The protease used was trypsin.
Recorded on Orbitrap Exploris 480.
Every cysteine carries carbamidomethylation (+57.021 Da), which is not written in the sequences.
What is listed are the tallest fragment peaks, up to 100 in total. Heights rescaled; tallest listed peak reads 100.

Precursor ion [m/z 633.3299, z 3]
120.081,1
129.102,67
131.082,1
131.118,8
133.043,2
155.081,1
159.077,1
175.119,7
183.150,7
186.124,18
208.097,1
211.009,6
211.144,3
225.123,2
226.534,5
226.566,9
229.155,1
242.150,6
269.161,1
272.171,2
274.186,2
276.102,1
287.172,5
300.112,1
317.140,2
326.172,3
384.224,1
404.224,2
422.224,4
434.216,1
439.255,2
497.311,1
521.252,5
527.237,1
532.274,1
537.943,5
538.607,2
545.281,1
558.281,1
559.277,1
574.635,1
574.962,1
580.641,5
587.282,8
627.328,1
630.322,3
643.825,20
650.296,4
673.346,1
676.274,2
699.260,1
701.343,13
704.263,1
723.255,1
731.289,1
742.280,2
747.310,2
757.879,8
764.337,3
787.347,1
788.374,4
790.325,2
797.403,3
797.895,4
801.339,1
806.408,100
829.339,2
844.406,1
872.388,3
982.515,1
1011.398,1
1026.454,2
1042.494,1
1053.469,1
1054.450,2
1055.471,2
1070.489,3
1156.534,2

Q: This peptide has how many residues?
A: 19 amino acid residues.

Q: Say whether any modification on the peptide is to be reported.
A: No, none.

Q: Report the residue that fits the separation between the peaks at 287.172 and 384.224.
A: They sit 97.052 apart, and that matches proline (P) (residue mass 97.053).

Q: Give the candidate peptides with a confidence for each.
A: TGKPLDLGGSEGRPEATGR - 99%

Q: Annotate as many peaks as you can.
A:
806.408 y16²⁺
643.825 y13²⁺
186.124 internal-GK
701.343 y14²⁺
757.879 y15²⁺
587.282 y12²⁺
183.150 internal-PL-CO
175.119 y1
580.641 y17³⁺
521.252 y10-H2O²⁺
287.172 b3
537.943 y16³⁺
797.895 y16-NH3²⁺
422.224 y8²⁺
326.172 internal-PLD
211.144 internal-PL
630.322 y6
797.403 y16-H2O²⁺
404.224 y4
1156.534 y12-NH3
439.255 internal-PLDL
131.082 a2
269.161 b3-H2O
497.311 b5
1042.494 y10-NH3
159.077 b2
384.224 b4
627.328 precursor-H2O³⁺